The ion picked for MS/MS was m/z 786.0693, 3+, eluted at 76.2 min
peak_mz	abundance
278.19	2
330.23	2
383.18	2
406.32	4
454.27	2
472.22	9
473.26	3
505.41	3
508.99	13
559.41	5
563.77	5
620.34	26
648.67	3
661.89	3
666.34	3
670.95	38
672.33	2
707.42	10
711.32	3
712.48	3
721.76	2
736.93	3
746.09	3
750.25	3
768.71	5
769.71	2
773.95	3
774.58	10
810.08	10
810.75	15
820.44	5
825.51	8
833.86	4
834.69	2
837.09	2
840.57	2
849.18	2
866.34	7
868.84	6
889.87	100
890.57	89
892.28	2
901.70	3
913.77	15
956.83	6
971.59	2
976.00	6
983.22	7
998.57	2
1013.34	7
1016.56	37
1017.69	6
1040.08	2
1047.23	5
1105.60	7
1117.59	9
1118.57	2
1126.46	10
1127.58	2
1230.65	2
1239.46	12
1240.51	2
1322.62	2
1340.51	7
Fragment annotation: 406.32 = y3, 505.41 = y4, 707.42 = y6, 820.44 = y7, 1016.56 = y9, 508.99 = y9++, 1117.59 = y10, 559.41 = y10++, 1230.65 = y11, 746.09 = y13++, 666.34 = b5, 866.34 = b7, 1013.34 = b8, 1126.46 = b9, 1239.46 = b10, 1340.51 = b11, 670.95 = b11++, 825.51 = b14++, 868.84 = b15++, 976.00 = b17++, 1105.60 = b19++, 998.57 = y9-H2O, 750.25 = b6-NH3, 1322.62 = b11-H2O, 661.89 = b11-H2O++, 620.34 = y5 or b10++, 1017.69 = y9 iso1, 1118.57 = y10 iso1, 1127.58 = b9 iso1, 1240.51 = b10 iso1
Ranking:
#1 MNQYETVFILTPVLSDVQMK, probability 99%
Mods: none; Molecular formula: C106H170N24O32S2; Calculated monoisotopic mass: 2355.1854 Da; Precursor mass error: +0.3 ppm; Backbone bonds with an ion: 12 of 19; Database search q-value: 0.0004; Organism: Bacteroides thetaiotaomicron; Observed mass: 2355.186 Da; Order not shown by the fragments: M1-E5, T6-V7, P12-V13, Q18-M19

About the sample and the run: Species sampled: Bacteroides thetaiotaomicron. Recorded for this sample: strain: 3731. Peptides were produced with trypsin as the protease. Instrument used: LTQ Orbitrap Classic. Fragmentation used: CID. Fragment masses are of low resolution, good to about 0.5 m/z.